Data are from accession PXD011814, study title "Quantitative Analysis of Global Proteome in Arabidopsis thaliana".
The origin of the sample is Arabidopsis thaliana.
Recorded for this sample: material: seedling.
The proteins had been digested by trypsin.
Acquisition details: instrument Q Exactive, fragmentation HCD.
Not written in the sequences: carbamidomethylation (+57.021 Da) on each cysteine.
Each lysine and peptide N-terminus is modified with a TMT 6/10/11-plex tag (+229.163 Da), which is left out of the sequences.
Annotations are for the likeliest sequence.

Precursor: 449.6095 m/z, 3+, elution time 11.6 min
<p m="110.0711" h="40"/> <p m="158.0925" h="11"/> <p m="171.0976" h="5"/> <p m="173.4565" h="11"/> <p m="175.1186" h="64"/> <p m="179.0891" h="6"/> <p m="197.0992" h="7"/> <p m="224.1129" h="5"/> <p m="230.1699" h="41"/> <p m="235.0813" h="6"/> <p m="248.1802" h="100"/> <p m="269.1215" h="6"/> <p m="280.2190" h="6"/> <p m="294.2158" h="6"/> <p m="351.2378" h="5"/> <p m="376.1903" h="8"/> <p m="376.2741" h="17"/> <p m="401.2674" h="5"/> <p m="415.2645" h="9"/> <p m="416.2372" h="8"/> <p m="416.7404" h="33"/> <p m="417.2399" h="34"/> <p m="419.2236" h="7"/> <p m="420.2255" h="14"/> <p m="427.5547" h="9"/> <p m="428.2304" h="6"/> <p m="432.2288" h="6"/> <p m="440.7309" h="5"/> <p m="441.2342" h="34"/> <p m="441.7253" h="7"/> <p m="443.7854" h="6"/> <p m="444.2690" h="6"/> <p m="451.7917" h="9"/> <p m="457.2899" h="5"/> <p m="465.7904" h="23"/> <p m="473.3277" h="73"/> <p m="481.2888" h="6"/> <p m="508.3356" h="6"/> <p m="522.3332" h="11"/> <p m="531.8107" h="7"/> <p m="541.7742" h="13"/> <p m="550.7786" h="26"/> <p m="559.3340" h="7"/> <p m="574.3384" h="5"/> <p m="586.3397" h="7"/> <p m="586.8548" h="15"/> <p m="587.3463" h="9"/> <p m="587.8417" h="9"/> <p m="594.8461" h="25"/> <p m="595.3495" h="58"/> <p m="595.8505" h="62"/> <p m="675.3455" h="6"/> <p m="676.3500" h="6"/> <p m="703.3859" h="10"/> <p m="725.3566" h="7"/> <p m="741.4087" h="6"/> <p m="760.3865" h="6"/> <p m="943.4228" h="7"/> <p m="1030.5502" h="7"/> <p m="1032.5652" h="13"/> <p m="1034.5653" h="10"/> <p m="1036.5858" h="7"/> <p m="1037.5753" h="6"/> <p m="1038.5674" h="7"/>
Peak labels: y1 +R at 175.12, y3 +LE at 417.24, y6 +NQT at 760.39, b1++ +K at 294.22, b2++ +N at 351.24, b3++ +Q at 415.26, b4++ +T at 465.79, b5++ +L at 522.33, b6++ +E at 586.85, y1-NH3 at 158.09, whole tag at 230.17
Leading candidate: KNQTLER (0.98)
Elemental formula: C52[13C]8H105N15[15N]2O17
Calculated mass: 1345.8083 Da
Precursor mass error: -1.2 ppm
Bond coverage: 6 of 6
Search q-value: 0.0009
Neutral mass: 1345.807 Da
Residues whose order the peaks leave open: none